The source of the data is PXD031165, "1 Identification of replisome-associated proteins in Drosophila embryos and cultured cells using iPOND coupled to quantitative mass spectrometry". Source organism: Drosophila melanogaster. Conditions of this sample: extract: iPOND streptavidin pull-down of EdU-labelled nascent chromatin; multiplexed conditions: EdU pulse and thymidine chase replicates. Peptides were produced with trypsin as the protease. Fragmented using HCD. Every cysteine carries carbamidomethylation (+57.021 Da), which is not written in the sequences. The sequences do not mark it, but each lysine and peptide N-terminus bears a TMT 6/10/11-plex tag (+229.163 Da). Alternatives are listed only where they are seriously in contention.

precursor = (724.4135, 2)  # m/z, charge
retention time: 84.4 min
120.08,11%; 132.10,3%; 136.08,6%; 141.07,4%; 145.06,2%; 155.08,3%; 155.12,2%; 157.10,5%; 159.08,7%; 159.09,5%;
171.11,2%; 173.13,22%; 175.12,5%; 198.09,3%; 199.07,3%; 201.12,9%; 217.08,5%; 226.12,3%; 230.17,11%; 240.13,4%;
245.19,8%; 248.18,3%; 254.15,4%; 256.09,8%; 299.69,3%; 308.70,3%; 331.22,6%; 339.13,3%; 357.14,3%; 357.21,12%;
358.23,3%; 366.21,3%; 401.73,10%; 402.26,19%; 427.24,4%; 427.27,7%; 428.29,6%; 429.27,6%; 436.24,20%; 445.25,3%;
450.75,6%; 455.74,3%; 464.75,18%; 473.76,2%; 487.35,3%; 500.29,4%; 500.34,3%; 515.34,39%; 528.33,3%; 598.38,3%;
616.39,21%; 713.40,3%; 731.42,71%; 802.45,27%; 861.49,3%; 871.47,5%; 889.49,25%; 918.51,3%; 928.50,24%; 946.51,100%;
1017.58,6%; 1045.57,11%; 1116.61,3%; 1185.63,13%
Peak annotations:
y1 +L	132.10
y2 +L	245.19
b1 +T	331.22
b2 +A	402.26
b3 +I	515.34
b4 +T	616.39
b5 +D	731.42
b6 +A	802.45
b7 +S	889.49
b8 +G	946.51
b9 +V	1045.57
b10 +A	1116.61
b4-H2O	598.38
b5-H2O	713.40
b7-H2O	871.47
b8-H2O	928.50
b11-H2O	1185.63
a3	487.35
a7	861.49
a8	918.51
a9	1017.58
internal AS-H2O	141.07
internal SG	145.06
internal GV	157.10
internal AS	159.08
internal VA	171.11
internal SL-CO	173.13
internal TD-H2O	199.07
internal SL	201.12
internal TD	217.08
whole tag	230.17
Interpretation: TAITDASGVASLL
P(correct): 0.99
Modifications: only the fixed ones | Formula: C60[13C]4H111N14[15N]O22 | Precursor error: -0.6 ppm | Protein match: Heat shock protein 60A (Hsp60A, O02649) | Residues: 523-535 | Organism: Drosophila melanogaster | Neutral mass: 1446.812 Da | Order not fixed by the main ion series: none